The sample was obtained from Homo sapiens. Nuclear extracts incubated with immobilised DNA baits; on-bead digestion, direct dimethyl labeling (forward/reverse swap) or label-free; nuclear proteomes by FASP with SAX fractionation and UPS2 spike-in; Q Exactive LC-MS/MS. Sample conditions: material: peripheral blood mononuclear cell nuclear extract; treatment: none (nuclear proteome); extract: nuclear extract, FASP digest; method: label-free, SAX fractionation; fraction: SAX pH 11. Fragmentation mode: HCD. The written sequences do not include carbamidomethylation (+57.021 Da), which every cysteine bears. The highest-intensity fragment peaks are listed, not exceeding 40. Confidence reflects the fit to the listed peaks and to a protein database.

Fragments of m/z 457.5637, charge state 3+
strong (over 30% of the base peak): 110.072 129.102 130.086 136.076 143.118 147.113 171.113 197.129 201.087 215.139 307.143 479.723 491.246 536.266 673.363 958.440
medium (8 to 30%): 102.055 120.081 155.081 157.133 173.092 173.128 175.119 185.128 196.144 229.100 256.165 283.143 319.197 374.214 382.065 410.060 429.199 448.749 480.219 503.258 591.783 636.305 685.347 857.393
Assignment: VAELTGDHQLCK, probability 99%
PTMs: only the fixed ones
Elemental formula: C57H95N17O20S
Bond coverage: 8 of 11
Species: Homo sapiens
Measured neutral mass: 1369.669 Da
Assignments: Imm-E (102.06), Imm-H (110.07), y1-H2O (129.10), y1-NH3 (130.09), a2 (143.12), y1 (147.11), b2 (171.11), internal AE-CO (173.09), internal LT-H2O (197.13), internal AE (201.09), internal LT (215.14), y2 (307.14), y7²⁺ (429.20), y8²⁺ (479.72), y9²⁺ (536.27), y10-H2O²⁺ (591.78), y11²⁺ (636.31), y5 (685.35), y7 (857.39), y8 (958.44)